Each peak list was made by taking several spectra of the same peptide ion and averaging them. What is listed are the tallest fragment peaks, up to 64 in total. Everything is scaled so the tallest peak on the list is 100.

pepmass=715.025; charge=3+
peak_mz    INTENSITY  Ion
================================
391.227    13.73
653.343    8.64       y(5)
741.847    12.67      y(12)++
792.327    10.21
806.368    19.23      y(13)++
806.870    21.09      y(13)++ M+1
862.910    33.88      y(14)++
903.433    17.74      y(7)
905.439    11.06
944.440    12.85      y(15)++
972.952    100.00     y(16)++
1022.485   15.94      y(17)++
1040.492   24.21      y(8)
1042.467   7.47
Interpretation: VVGYLEEEAIHSYTEYLK
Match probability: 99%
Could also be: none in contention
Formula: C99H147N21O32
Matched intensity: 86%
Cleavages seen: 9 of 17
Order not shown by the fragments: E7-I10, S12-Y13, T14-K18

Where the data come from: This sample is of Zea mays origin. Which fragmentation method? CID.